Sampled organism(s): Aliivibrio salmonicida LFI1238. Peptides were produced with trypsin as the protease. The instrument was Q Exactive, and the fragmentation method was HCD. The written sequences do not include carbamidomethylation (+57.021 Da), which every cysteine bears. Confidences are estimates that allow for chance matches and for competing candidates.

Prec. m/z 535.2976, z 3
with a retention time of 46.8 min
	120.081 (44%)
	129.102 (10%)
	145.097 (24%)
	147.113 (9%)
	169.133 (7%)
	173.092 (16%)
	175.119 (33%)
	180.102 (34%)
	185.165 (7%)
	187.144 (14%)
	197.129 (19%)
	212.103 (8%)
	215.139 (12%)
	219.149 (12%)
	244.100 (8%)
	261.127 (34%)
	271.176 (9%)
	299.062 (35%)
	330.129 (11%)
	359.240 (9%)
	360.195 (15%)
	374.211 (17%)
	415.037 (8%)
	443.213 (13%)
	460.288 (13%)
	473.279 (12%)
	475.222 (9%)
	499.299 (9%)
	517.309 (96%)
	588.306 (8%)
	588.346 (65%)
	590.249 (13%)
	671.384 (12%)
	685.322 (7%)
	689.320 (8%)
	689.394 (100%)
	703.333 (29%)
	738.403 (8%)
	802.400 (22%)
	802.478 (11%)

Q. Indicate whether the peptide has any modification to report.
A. Yes, report oxidation on M2.

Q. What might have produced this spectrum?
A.
* IM(ox)LVDDVITAGTAIR, firm

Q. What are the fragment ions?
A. {"145.097": "TA-CO internal", "173.092": "TA internal", "175.119": "y1", "187.144": "IT-CO internal", "197.129": "b2-CH4SO", "215.139": "IT internal", "261.127": "b2", "271.176": "y2-NH3", "330.129": "VDD internal", "359.240": "y3", "360.195": "M(ox)LV internal", "374.211": "b3", "443.213": "LVDD internal", "460.288": "y4", "473.279": "b4", "475.222": "M(ox)LVD internal", "499.299": "y5-H2O", "517.309": "y5", "588.306": "b5", "588.346": "y6", "671.384": "y7-H2O", "685.322": "b6-H2O", "689.394": "y7", "703.333": "b6", "738.403": "b7-CH4SO", "802.400": "b7", "802.478": "y8"}